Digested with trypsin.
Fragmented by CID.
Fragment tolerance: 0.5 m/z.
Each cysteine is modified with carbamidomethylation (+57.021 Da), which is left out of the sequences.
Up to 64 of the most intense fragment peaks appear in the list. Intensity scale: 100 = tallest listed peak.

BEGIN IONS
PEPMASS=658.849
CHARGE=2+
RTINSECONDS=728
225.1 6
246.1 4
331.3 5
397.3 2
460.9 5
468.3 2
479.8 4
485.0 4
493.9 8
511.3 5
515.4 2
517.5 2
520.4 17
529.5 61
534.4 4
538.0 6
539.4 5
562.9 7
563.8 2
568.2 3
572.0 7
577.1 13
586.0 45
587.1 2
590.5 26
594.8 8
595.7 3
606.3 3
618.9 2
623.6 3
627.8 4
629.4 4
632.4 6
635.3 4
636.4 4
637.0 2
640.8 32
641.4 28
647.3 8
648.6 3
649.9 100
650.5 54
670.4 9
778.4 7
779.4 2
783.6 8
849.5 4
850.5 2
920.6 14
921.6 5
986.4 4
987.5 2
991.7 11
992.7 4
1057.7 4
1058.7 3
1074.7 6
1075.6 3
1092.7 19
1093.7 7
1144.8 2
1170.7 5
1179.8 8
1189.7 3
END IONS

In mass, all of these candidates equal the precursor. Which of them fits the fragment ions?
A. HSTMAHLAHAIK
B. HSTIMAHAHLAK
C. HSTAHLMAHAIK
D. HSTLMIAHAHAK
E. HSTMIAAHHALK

Option C. b and y ions matched in the spectrum: 16 for A, 15 for B, 23 for C, 8 for D and 15 for E.

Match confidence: 99%
Fragment annotation: 331.3 -> y3, 397.3 -> b4, 460.9 -> y8^2+, 468.3 -> y4, 493.9 -> b9^2+, 520.4 -> b10-H2O^2+, 529.5 -> b10^2+, 534.4 -> b5, 539.4 -> y5, 577.1 -> b11-H2O^2+, 586.0 -> b11^2+, 590.5 -> y11^2+, 629.4 -> b6-H2O, 647.3 -> b6, 649.9 -> precursor-H2O^2+, 670.4 -> y6, 783.6 -> y7, 849.5 -> b8, 850.5 -> b8 isotope, 920.6 -> y8, 921.6 -> y8 isotope, 991.7 -> y9, 992.7 -> y9 isotope, 1074.7 -> y10-H2O, 1092.7 -> y10, 1093.7 -> y10 isotope, 1170.7 -> b11, 1179.8 -> y11